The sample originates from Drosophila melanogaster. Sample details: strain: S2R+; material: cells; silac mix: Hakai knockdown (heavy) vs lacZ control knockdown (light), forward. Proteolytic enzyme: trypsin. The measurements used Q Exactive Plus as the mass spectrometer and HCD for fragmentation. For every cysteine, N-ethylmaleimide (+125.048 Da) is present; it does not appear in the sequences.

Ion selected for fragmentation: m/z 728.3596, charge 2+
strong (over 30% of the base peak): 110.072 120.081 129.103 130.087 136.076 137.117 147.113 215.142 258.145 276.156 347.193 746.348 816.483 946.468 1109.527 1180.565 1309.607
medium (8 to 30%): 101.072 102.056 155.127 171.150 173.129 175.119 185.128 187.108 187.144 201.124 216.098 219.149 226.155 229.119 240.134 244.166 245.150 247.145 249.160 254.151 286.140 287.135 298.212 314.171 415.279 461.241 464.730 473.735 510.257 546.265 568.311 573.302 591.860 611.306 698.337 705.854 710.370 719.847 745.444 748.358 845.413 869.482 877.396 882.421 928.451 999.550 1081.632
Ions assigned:
mz,ion
147.11,y1 +K
276.16,y2 +E
347.19,y3 +A
510.26,y4 +Y
611.31,y5 +T
710.37,y6 +V
882.42,y8 +GD
746.35,b6
845.41,b7 +V
946.47,b8 +T
473.74,b8(2+)
1109.53,b9 +Y
1180.57,b10 +A
1309.61,b11 +E
129.10,y1-H2O
130.09,y1-NH3
258.15,y2-H2O
928.45,b8-H2O
464.73,b8-H2O(2+)
546.27,b9-H2O(2+)
719.85,parent-NH3(2+)
173.13,int VT-CO
201.12,int VT
219.15,int FV-CO
229.12,int VE
247.15,int FV
286.14,int VEG
102.06,immonium E
120.08,immonium F
136.08,immonium Y
Proposed peptide: (+42.01)-RFVEGDVTYAEK 55%